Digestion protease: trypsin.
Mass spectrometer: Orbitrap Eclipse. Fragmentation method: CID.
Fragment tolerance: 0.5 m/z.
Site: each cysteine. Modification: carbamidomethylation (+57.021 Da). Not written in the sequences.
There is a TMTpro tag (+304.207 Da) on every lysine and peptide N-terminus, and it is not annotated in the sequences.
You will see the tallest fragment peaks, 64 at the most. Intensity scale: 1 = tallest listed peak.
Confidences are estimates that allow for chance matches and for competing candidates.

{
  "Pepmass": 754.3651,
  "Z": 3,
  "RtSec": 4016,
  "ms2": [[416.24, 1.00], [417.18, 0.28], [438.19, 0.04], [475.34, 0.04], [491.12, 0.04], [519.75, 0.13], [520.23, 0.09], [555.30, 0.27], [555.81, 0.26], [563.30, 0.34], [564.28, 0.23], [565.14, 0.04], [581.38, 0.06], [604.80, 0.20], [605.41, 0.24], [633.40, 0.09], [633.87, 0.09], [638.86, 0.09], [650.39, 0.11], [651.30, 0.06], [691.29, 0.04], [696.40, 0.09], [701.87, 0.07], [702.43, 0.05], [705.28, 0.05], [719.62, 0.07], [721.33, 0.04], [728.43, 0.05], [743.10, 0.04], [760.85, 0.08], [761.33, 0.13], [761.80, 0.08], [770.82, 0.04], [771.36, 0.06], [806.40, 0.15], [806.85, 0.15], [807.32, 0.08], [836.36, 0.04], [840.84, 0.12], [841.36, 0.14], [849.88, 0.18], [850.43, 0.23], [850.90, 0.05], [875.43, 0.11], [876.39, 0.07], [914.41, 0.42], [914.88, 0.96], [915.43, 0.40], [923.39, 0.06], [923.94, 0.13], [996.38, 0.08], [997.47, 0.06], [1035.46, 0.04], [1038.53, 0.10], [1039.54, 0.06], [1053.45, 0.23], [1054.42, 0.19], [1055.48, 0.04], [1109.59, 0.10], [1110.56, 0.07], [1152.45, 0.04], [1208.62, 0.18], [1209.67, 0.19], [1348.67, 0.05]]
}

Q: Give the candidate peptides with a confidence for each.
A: TSAPDVYAVGDCASFPSGR
Confidence: secure
Close rivals: none

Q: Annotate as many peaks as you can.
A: 416.24: y(4), 417.18: y(4) isotope, 475.34: b(2)-H2O, 519.75: b(7)++, 555.30: b(8)++, 563.30: y(5), 604.80: b(9)++, 650.39: y(6), 651.30: y(6) isotope, 721.33: y(7), 761.80: b(12)-H2O++, 770.82: b(12)++, 806.85: b(13)++, 849.88: b(14)++ or y(16)++, 875.43: b(6), 876.39: b(6) isotope, 914.41: b(15)-H2O++, 923.94: b(15)++, 996.38: y(9), 997.47: y(9) isotope, 1038.53: b(7), 1039.54: b(7) isotope, 1053.45: y(10), 1054.42: y(10) isotope, 1109.59: b(8), 1110.56: b(8) isotope, 1152.45: y(11), 1208.62: b(9)

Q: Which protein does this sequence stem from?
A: Ferredoxin reductase (KY5_2089c, A0A291Q6J7), residues 265 to 283.

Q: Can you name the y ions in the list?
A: y4, y5, y6, y7, y9, y10 and y11.